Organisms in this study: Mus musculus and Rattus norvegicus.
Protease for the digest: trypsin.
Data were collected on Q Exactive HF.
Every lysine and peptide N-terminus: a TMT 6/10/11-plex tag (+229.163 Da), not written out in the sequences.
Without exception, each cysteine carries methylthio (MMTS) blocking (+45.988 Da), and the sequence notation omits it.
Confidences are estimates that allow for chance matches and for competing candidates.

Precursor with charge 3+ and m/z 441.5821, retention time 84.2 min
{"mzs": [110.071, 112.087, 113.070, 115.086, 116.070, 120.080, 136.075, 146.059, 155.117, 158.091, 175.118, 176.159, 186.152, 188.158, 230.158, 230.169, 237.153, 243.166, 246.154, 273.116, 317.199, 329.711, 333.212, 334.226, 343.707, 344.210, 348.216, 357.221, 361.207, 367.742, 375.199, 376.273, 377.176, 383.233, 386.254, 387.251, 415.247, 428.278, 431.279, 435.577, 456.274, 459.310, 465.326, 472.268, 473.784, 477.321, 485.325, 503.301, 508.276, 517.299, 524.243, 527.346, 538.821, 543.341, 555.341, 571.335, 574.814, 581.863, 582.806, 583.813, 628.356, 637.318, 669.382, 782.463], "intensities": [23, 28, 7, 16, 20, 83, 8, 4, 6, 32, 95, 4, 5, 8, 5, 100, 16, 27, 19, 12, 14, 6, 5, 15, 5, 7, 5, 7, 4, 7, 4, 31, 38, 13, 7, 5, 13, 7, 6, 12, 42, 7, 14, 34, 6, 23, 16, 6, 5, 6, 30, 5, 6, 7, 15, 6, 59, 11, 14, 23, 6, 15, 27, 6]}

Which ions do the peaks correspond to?
175.12 = y1, 377.18 = y3, 524.24 = y4, 317.20 = b1, 237.15 = b2++, 343.71 = b4++, 473.78 = b6++, 517.30 = b7++, 574.81 = b8++, 158.09 = y1-NH3, 273.12 = y2-NH3, 456.27 = b2-NH3, 555.34 = b3-NH3, 669.38 = b4-NH3, 782.46 = b5-NH3, 435.58 = parent-H2O+++, 375.20 = NLF internal, 112.09 = immonium R-NH3, 120.08 = immonium F, 230.17 = intact tag

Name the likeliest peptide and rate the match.
  SRVNLFSDR (prob. 0.99)